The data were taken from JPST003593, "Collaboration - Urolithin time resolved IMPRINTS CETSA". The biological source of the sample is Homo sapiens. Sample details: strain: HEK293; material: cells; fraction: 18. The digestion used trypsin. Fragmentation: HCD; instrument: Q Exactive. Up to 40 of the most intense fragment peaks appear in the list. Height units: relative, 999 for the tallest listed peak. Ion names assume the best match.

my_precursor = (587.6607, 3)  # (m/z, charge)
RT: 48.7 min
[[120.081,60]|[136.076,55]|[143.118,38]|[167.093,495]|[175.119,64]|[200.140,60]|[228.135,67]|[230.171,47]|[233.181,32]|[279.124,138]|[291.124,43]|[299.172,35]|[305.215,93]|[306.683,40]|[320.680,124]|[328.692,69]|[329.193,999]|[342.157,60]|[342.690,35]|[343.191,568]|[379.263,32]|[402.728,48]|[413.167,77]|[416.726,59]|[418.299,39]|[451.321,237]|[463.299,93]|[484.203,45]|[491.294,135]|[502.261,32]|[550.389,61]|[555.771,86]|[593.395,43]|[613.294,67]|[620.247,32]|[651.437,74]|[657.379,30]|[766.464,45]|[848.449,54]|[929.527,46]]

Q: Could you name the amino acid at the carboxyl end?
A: K (lysine).

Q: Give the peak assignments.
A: 451.321 -> y1 +K[TMTpro], 550.389 -> y2 +V, 651.437 -> y3 +T, 766.464 -> y4 +D, 929.527 -> y5 +Y, 491.294 -> b1 +[TMTpro]-W, 343.191 -> b2^2+ +H[Carbamidomethyl], 416.726 -> b3^2+ +F, 555.771 -> b5^2+ +YD, 463.299 -> a1, 657.379 -> a2, 620.247 -> int H[Carbamidomethyl]FYD, 120.081 -> imm F, 136.076 -> imm Y, 305.215 -> tag ion

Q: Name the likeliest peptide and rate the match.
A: {"[TMTpro]-WH[Carbamidomethyl]FYDTVK[TMTpro]": 0.90}

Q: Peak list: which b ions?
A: b1, b2, b3 and b5.